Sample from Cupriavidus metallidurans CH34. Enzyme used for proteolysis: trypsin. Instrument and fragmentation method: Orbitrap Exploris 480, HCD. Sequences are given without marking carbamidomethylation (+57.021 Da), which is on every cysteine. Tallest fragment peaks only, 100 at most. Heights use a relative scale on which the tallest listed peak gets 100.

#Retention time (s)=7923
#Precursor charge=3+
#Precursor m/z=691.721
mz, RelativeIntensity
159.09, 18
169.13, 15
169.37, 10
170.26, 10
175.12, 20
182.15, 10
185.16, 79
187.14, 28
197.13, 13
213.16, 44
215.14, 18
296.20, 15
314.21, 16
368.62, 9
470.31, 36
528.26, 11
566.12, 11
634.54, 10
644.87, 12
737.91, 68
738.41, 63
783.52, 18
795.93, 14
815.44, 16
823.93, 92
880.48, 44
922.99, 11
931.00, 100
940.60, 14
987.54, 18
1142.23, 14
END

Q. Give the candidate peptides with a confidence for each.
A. VLTLGDWAYDRPVLVLSR
ID confidence: secure

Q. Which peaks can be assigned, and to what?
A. 159.09 is Imm-W; 169.13 is int. PV-28; 175.12 is y(1); 185.16 is a(2); 187.14 is int. LT-28; 197.13 is int. PV; 213.16 is b(2); 215.14 is int. LT; 296.20 is b(3)-18; 314.21 is b(3); 470.31 is y(8)(2+); 644.87 is y(11)(2+); 737.91 is y(12)(2+); 783.52 is y(7); 823.93 is y(14)(2+); 880.48 is y(15)(2+); 931.00 is y(16)(2+); 987.54 is y(17)(2+)

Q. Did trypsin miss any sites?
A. Missed cleavages: none.